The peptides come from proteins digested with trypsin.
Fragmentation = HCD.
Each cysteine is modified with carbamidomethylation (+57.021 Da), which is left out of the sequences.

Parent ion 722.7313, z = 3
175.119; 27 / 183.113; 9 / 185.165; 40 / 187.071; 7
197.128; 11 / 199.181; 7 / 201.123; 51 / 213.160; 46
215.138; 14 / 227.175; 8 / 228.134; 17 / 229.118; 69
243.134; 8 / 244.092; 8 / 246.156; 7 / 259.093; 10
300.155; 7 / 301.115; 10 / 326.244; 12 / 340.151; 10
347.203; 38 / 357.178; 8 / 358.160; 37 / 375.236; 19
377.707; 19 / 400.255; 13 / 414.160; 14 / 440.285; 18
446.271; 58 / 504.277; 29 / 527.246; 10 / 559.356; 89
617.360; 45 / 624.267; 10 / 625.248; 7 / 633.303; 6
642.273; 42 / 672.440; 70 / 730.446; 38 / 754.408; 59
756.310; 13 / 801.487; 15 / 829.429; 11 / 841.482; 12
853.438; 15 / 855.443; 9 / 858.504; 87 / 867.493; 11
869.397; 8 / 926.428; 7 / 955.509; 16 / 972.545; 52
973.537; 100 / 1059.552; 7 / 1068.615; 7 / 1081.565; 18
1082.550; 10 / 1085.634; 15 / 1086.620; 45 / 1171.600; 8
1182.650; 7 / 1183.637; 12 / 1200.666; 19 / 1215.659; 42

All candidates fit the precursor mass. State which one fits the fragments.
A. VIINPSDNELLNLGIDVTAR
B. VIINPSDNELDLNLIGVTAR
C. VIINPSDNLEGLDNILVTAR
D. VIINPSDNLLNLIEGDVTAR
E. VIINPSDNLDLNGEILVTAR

Selected: E, VIINPSDNLDLNGEILVTAR. Matched fragment ions of the b and y series: 8 for A, 8 for B, 11 for C, 10 for D and 15 for E.

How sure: secure
Ions assigned:
mz,ion
175.119,y1 +R
246.156,y2 +A
347.203,y3 +T
446.271,y4 +V
559.356,y5 +L
672.440,y6 +I
801.487,y7 +E
858.504,y8 +G
972.545,y9 +N
1085.634,y10 +L
1200.666,y11 +D
213.160,b2 +VI
326.244,b3 +I
440.285,b4 +N
853.438,b8
841.482,y8-NH3
1182.650,y11-H2O
1183.637,y11-NH3
855.443,y16-NH3++
185.165,a2
183.113,internal VT-H2O
187.071,internal GE
199.181,internal II-CO
201.123,internal VT
215.138,internal EI-CO
227.175,internal II
228.134,internal IN
229.118,internal LD
243.134,internal EI
300.155,internal GEI
301.115,internal NGE
414.160,internal NPSD
527.246,internal PSDNL
642.273,internal PSDNLD